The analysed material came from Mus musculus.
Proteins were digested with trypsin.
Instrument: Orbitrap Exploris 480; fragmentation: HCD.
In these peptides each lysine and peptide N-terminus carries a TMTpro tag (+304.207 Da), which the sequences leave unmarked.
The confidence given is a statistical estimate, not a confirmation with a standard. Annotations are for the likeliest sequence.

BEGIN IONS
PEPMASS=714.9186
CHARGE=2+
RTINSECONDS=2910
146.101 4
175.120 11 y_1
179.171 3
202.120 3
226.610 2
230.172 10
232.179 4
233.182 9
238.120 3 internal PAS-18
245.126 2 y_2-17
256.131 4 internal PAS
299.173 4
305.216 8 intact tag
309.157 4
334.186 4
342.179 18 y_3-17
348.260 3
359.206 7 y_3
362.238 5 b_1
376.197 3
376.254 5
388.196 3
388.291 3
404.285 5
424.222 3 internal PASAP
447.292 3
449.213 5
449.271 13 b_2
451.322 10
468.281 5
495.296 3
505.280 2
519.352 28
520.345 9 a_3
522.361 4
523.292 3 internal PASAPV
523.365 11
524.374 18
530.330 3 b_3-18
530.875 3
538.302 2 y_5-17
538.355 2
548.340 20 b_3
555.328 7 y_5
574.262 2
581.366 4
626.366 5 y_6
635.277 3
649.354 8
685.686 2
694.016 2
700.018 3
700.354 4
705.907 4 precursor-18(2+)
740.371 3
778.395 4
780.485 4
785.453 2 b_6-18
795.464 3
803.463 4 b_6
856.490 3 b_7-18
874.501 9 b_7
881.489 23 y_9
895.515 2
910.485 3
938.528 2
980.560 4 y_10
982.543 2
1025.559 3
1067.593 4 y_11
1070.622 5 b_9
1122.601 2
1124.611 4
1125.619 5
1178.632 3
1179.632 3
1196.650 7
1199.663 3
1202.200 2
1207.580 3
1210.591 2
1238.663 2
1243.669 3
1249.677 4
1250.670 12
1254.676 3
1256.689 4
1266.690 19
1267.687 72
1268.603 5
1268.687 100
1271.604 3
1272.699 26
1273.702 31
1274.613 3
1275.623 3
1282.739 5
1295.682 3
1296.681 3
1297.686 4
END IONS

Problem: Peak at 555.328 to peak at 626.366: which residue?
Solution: The two peaks differ by 71.038; this matches alanine (A), residue mass 71.037.

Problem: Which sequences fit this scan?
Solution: GSVPASAPVPSR
Estimated confidence: confident, 99%

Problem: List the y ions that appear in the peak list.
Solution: y1, y3, y5, y6, y9, y10 and y11.

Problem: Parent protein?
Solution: ETS translocation variant 3 (Etv3, Q8R4Z4), residues 368 to 379.

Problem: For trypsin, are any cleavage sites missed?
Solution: No missed cleavages.